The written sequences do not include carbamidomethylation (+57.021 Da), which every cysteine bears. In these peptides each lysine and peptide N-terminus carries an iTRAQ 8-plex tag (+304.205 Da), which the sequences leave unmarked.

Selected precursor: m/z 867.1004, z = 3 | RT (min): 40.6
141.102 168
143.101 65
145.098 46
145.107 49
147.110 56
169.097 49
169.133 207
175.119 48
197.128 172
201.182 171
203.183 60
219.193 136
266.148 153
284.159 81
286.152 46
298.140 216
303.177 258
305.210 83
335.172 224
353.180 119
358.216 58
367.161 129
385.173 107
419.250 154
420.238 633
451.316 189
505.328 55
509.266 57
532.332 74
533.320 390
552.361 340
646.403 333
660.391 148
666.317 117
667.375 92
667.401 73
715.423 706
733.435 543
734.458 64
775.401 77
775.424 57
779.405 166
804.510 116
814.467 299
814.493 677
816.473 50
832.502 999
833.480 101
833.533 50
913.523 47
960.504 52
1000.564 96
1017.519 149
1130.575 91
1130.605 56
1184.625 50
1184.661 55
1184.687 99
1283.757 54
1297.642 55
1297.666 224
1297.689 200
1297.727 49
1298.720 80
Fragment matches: y1 (175.119) | y2 (303.177) | y5 (666.317) | y6 (779.405) | b1 (419.250) | b2 (532.332) | b3 (660.391) | y2-NH3 (286.152) | tag ion (305.210)
Ranked matches:
* NLQNGQGLFTSDQILFTDQR - 90%
Mods: only the fixed ones
Elemental formula: C106[13C]7H179N32[15N]O37
Precursor error: -21.2 ppm
Share of listed intensity explained: 10%
Source protein: Peroxidase (Ahy_B01g053028, A0A445AQW6)
Residues: 260-279
Organism: Arachis hypogaea
Order taken from the database: N4-I14, F16-D18

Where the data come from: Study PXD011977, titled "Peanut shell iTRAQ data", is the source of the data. The sample analysed here came from Arachis hypogaea. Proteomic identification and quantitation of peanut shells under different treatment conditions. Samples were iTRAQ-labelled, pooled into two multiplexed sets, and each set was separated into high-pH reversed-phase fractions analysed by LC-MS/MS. Recorded for this sample: run type: fraction series; material: shell; extract: high-pH reversed-phase peptide fraction; itraq channels: mixed treatment conditions. Digestion was done with trypsin. Acquisition instrument: TripleTOF 5600.